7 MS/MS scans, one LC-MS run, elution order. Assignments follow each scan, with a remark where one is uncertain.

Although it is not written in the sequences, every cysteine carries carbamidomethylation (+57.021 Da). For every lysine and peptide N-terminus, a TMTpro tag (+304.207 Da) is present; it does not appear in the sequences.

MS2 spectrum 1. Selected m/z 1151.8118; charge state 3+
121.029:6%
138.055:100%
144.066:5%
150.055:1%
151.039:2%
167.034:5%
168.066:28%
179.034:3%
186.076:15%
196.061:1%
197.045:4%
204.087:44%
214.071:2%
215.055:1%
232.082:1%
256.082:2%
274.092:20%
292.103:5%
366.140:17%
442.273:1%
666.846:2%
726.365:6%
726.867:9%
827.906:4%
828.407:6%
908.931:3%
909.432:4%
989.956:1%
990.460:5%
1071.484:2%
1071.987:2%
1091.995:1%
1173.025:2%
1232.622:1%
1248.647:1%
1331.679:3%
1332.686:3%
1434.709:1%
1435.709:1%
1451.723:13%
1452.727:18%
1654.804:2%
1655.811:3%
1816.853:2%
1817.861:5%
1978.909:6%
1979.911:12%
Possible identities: none found

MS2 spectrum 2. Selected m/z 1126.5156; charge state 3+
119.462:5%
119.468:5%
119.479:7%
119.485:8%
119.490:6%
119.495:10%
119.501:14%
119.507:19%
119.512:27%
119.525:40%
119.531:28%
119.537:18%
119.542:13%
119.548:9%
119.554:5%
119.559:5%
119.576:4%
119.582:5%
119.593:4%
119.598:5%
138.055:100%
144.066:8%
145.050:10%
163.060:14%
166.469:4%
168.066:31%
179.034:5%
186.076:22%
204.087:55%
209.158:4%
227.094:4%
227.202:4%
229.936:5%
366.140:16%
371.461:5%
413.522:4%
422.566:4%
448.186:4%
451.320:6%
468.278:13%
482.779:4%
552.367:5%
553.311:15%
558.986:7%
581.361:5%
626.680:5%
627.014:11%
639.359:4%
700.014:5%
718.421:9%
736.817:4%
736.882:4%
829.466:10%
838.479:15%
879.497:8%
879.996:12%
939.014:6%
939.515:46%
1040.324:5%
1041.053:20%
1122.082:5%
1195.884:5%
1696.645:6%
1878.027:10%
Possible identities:
1. YIHQN[Glycan:HexNAc2Hex8]YTK | probable
Error: +1.5 ppm; Explained intensity: 49%
Fragment assignments:
119.462:5% = unassigned
119.468:5% = unassigned
119.479:7% = unassigned
119.485:8% = unassigned
119.490:6% = unassigned
119.495:10% = unassigned
119.501:14% = unassigned
119.507:19% = unassigned
119.512:27% = unassigned
119.525:40% = unassigned
119.531:28% = unassigned
119.537:18% = unassigned
119.542:13% = unassigned
119.548:9% = unassigned
119.554:5% = unassigned
119.559:5% = unassigned
119.576:4% = unassigned
119.582:5% = unassigned
119.593:4% = unassigned
119.598:5% = unassigned
138.055:100% = HexNAc fragment oxonium
144.066:8% = HexNAc fragment oxonium
145.050:10% = unassigned
163.060:14% = unassigned
166.469:4% = unassigned
168.066:31% = HexNAc-2H2O oxonium
179.034:5% = unassigned
186.076:22% = HexNAc-H2O oxonium
204.087:55% = HexNAc oxonium
209.158:4% = unassigned
227.094:4% = unassigned
227.202:4% = unassigned
229.936:5% = unassigned
366.140:16% = HexHexNAc oxonium
371.461:5% = unassigned
413.522:4% = unassigned
422.566:4% = unassigned
448.186:4% = unassigned
451.320:6% = y1
468.278:13% = b1
482.779:4% = unassigned
552.367:5% = y2
553.311:15% = unassigned
558.986:7% = Y0 3+
581.361:5% = b2
626.680:5% = Y1 3+
627.014:11% = Y1 3+ isotope
639.359:4% = unassigned
700.014:5% = unassigned
718.421:9% = b3
736.817:4% = unassigned
736.882:4% = unassigned
829.466:10% = y4
838.479:15% = unassigned
879.497:8% = unassigned
879.996:12% = unassigned
939.014:6% = unassigned
939.515:46% = y5-H2O
1040.324:5% = unassigned
1041.053:20% = Y2 2+
1122.082:5% = Y3 2+
1195.884:5% = unassigned
1696.645:6% = unassigned
1878.027:10% = Y1

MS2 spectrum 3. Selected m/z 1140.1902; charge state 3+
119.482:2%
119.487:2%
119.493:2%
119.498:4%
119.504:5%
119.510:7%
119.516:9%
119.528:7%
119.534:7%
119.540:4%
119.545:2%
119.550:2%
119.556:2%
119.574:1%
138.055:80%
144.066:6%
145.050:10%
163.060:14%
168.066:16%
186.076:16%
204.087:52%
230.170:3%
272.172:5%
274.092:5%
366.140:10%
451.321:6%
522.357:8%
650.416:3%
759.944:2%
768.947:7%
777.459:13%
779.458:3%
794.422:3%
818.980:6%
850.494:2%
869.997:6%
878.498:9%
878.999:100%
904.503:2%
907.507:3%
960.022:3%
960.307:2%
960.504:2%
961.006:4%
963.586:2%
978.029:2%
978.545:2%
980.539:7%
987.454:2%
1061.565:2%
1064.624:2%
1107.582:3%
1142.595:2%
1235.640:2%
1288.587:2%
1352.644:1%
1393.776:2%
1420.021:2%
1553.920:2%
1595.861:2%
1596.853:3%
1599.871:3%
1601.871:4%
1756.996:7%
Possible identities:
1. N[Glycan:HexNAc2Hex9]ATLAEQAK | probable
Error: +2.2 ppm; Explained intensity: 67%
Fragment assignments:
119.482:2% = unassigned
119.487:2% = unassigned
119.493:2% = unassigned
119.498:4% = unassigned
119.504:5% = unassigned
119.510:7% = unassigned
119.516:9% = unassigned
119.528:7% = unassigned
119.534:7% = unassigned
119.540:4% = unassigned
119.545:2% = unassigned
119.550:2% = unassigned
119.556:2% = unassigned
119.574:1% = unassigned
138.055:80% = HexNAc fragment oxonium
144.066:6% = HexNAc fragment oxonium
145.050:10% = unassigned
163.060:14% = unassigned
168.066:16% = HexNAc-2H2O oxonium
186.076:16% = HexNAc-H2O oxonium
204.087:52% = HexNAc oxonium
230.170:3% = unassigned
272.172:5% = unassigned
274.092:5% = unassigned
366.140:10% = HexHexNAc oxonium
451.321:6% = y1
522.357:8% = y2
650.416:3% = y3
759.944:2% = unassigned
768.947:7% = unassigned
777.459:13% = Y0 2+
779.458:3% = y4
794.422:3% = unassigned
818.980:6% = unassigned
850.494:2% = y5
869.997:6% = unassigned
878.498:9% = unassigned
878.999:100% = Y1 2+
904.503:2% = b6
907.507:3% = unassigned
960.022:3% = unassigned
960.307:2% = unassigned
960.504:2% = unassigned
961.006:4% = unassigned
963.586:2% = y6
978.029:2% = unassigned
978.545:2% = unassigned
980.539:7% = Y2 2+
987.454:2% = unassigned
1061.565:2% = Y3 2+
1064.624:2% = y7
1107.582:3% = unassigned
1142.595:2% = Y4 2+
1235.640:2% = unassigned
1288.587:2% = unassigned
1352.644:1% = unassigned
1393.776:2% = unassigned
1420.021:2% = unassigned
1553.920:2% = Y0
1595.861:2% = unassigned
1596.853:3% = unassigned
1599.871:3% = unassigned
1601.871:4% = unassigned
1756.996:7% = Y1

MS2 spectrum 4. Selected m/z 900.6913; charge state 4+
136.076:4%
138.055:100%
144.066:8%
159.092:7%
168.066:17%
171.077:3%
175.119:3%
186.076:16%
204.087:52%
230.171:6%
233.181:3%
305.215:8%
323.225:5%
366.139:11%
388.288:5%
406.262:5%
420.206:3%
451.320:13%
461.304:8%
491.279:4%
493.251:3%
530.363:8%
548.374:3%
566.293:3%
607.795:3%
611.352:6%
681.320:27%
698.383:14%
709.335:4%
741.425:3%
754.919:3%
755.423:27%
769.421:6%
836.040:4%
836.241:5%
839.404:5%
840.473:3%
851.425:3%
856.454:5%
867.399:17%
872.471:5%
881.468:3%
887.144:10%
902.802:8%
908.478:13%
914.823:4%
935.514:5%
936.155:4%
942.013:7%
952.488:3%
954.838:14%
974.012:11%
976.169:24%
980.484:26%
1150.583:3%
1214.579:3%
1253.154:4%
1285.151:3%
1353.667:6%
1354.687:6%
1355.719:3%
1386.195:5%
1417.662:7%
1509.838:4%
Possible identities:
1. TCDWLPKPNM[Oxidation]SASCK carrying about 876 Da of N-glycan of unsettled composition | probable
Fragment assignments:
136.076:4% = unassigned
138.055:100% = HexNAc fragment oxonium
144.066:8% = HexNAc fragment oxonium
159.092:7% = Imm-W
168.066:17% = HexNAc-2H2O oxonium
171.077:3% = unassigned
175.119:3% = unassigned
186.076:16% = HexNAc-H2O oxonium
204.087:52% = HexNAc oxonium
230.171:6% = unassigned
233.181:3% = unassigned
305.215:8% = whole tag
323.225:5% = unassigned
366.139:11% = HexHexNAc oxonium
388.288:5% = unassigned
406.262:5% = b1
420.206:3% = unassigned
451.320:13% = y1
461.304:8% = unassigned
491.279:4% = unassigned
493.251:3% = unassigned
530.363:8% = int(PK)
548.374:3% = unassigned
566.293:3% = b2
607.795:3% = y8 2+
611.352:6% = y2
681.320:27% = b3
698.383:14% = y3
709.335:4% = unassigned
741.425:3% = unassigned
754.919:3% = unassigned
755.423:27% = b7 2+
769.421:6% = y4
836.040:4% = unassigned
836.241:5% = unassigned
839.404:5% = a4
840.473:3% = y10-CH4SO 2+
851.425:3% = unassigned
856.454:5% = y5
867.399:17% = b4
872.471:5% = y10 2+
881.468:3% = unassigned
887.144:10% = unassigned
902.802:8% = unassigned
908.478:13% = Y0 3+
914.823:4% = unassigned
935.514:5% = unassigned
936.155:4% = unassigned
942.013:7% = unassigned
952.488:3% = a5
954.838:14% = unassigned
974.012:11% = unassigned
976.169:24% = Y1 3+
980.484:26% = b5
1150.583:3% = y14-H2O 2+
1214.579:3% = y8
1253.154:4% = unassigned
1285.151:3% = unassigned
1353.667:6% = unassigned
1354.687:6% = unassigned
1355.719:3% = unassigned
1386.195:5% = unassigned
1417.662:7% = unassigned
1509.838:4% = b7

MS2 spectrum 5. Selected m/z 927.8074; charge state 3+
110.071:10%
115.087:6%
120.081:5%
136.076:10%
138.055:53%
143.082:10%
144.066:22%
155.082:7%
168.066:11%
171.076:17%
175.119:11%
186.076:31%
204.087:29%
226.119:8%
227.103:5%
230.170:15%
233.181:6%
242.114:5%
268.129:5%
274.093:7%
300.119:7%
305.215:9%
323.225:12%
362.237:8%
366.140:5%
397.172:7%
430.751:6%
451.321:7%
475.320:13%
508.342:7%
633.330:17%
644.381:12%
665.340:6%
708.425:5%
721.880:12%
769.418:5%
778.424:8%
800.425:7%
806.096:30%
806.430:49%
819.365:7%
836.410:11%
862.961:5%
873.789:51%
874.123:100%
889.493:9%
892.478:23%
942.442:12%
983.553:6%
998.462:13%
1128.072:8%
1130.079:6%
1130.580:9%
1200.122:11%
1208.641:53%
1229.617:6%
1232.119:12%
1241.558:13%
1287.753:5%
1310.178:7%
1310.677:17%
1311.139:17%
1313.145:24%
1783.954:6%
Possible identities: unassigned

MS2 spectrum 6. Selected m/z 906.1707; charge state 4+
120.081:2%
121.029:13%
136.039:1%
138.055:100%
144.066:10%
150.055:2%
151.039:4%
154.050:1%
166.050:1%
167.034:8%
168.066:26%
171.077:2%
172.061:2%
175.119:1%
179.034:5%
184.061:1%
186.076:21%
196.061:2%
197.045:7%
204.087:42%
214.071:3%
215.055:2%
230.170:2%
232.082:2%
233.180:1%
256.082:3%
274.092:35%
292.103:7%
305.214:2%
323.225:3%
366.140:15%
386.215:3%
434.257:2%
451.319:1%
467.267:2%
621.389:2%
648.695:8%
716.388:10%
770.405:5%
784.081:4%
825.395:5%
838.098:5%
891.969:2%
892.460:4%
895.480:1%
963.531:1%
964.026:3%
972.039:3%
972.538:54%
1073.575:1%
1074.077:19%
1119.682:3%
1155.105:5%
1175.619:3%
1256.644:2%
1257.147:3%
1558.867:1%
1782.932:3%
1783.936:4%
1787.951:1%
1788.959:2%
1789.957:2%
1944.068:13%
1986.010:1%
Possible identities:
1. EFEDSTLKPNR with O-linked sugar of composition HexNAc3Hex3NeuAc2 (+1677.587 Da) (unlocalised) | probable
Fragment assignments:
120.081:2% = Imm-F
121.029:13% = unassigned
136.039:1% = unassigned
138.055:100% = HexNAc fragment oxonium
144.066:10% = HexNAc fragment oxonium
150.055:2% = unassigned
151.039:4% = unassigned
154.050:1% = unassigned
166.050:1% = unassigned
167.034:8% = unassigned
168.066:26% = HexNAc-2H2O oxonium
171.077:2% = unassigned
172.061:2% = unassigned
175.119:1% = y1
179.034:5% = unassigned
184.061:1% = unassigned
186.076:21% = HexNAc-H2O oxonium
196.061:2% = unassigned
197.045:7% = unassigned
204.087:42% = HexNAc oxonium
214.071:3% = unassigned
215.055:2% = unassigned
230.170:2% = unassigned
232.082:2% = unassigned
233.180:1% = unassigned
256.082:3% = unassigned
274.092:35% = NeuAc-H2O oxonium
292.103:7% = NeuAc oxonium
305.214:2% = whole tag
323.225:3% = unassigned
366.140:15% = HexHexNAc oxonium
386.215:3% = y3
434.257:2% = b1
451.319:1% = unassigned
467.267:2% = unassigned
621.389:2% = unassigned
648.695:8% = Y0 3+
716.388:10% = Y1 3+
770.405:5% = unassigned
784.081:4% = unassigned
825.395:5% = b4
838.098:5% = unassigned
891.969:2% = unassigned
892.460:4% = unassigned
895.480:1% = unassigned
963.531:1% = unassigned
964.026:3% = unassigned
972.039:3% = unassigned
972.538:54% = Y0 2+
1073.575:1% = unassigned
1074.077:19% = Y1 2+
1119.682:3% = y7
1155.105:5% = unassigned
1175.619:3% = unassigned
1256.644:2% = unassigned
1257.147:3% = unassigned
1558.867:1% = b8
1782.932:3% = unassigned
1783.936:4% = unassigned
1787.951:1% = unassigned
1788.959:2% = unassigned
1789.957:2% = unassigned
1944.068:13% = Y0
1986.010:1% = unassigned

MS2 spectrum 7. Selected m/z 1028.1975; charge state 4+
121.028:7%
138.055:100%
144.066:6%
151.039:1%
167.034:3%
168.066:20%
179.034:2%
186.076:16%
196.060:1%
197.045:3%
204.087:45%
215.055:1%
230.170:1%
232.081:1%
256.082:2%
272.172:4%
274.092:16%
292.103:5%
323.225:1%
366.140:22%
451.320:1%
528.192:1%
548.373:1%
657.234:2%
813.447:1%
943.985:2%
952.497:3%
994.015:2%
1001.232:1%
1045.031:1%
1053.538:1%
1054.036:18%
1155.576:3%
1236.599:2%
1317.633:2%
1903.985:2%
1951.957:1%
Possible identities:
1. GVN[Glycan:HexNAc4Hex5NeuAc2]VCQETCTK at M+1 | probable
Explained intensity: 88%
Fragment assignments:
121.028:7% = unassigned
138.055:100% = HexNAc fragment oxonium
144.066:6% = HexNAc fragment oxonium
151.039:1% = unassigned
167.034:3% = unassigned
168.066:20% = HexNAc-2H2O oxonium
179.034:2% = unassigned
186.076:16% = HexNAc-H2O oxonium
196.060:1% = unassigned
197.045:3% = unassigned
204.087:45% = HexNAc oxonium
215.055:1% = unassigned
230.170:1% = unassigned
232.081:1% = unassigned
256.082:2% = unassigned
272.172:4% = unassigned
274.092:16% = NeuAc-H2O oxonium
292.103:5% = NeuAc oxonium
323.225:1% = unassigned
366.140:22% = HexHexNAc oxonium
451.320:1% = y1
528.192:1% = Hex2HexNAc oxonium
548.373:1% = unassigned
657.234:2% = HexHexNAcNeuAc oxonium
813.447:1% = y4
943.985:2% = unassigned
952.497:3% = Y0 2+
994.015:2% = unassigned
1001.232:1% = unassigned
1045.031:1% = unassigned
1053.538:1% = y6-NH3
1054.036:18% = Y1 2+
1155.576:3% = Y2 2+
1236.599:2% = Y3 2+
1317.633:2% = Y4 2+
1903.985:2% = Y0
1951.957:1% = unassigned

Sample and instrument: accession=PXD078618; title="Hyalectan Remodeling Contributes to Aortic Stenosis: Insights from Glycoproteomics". The biological material was derived from Homo sapiens. Recorded for this sample: material: aortic valve leaflet; extract: guanidine HCl extract, glycopeptide enriched (HILIC-Z); multiplexed groups: control valve, noncalcified and calcified regions of diseased valve, pooled reference. Digestion: trypsin. Recorded with HCD fragmentation (instrument: Orbitrap Ascend).